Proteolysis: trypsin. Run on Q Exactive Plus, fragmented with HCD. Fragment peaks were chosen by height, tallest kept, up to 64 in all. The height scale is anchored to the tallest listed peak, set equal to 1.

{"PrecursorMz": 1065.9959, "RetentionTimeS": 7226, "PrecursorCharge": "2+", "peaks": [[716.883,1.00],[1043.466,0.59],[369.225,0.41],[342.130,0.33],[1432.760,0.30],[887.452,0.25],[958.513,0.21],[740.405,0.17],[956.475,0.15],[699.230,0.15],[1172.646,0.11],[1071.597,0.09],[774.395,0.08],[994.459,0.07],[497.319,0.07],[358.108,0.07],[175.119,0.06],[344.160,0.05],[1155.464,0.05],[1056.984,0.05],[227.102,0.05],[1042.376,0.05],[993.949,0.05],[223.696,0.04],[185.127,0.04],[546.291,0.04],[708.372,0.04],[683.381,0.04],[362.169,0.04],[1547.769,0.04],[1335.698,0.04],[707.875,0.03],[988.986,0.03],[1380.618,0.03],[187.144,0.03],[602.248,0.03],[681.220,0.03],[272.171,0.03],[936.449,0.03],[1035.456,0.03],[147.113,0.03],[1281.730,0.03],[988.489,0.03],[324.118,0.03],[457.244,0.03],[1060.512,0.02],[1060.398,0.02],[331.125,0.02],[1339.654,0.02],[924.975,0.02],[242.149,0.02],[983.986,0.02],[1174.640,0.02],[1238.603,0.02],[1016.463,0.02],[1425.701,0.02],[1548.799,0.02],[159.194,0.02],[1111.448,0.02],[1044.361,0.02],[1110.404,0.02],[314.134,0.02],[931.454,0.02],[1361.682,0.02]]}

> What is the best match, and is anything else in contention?
Q[+0.9840]C[+125.0477]PEDPYTLAFGGEKPPR
ID confidence: 99%

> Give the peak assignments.
175.119 y1 | 272.171 y2 | 369.225 y3 | 497.319 y4 | 683.381 y6 | 740.405 y7 | 958.513 y9 | 1071.597 y10 | 1172.646 y11 | 1335.698 y12 | 1432.760 y13 | 716.883 y13 2+ | 774.395 y14 2+ | 887.452 y16 2+ | 358.108 b2 | 699.230 b5 | 1060.398 b8 | 707.875 y13-H2O 2+ | 708.372 y13-NH3 2+ | 681.220 b5-H2O | 1042.376 b8-H2O | 1155.464 b9-H2O | 1056.984 parent-H2O 2+ | 185.127 internal-LA | 227.102 internal-PE | 324.118 internal-PED-H2O | 342.130 internal-PED | 344.160 internal-PYT-H2O | 362.169 internal-PYT | 546.291 internal-PYTLA | 602.248 internal-PEDPY

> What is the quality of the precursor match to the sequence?
That is an error of +2.1 ppm, since the calculated m/z is 1065.9937.

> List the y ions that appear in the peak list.
y1, y2, y3, y4, y6, y7, y9, y10, y11, y12, y13, y14 and y16.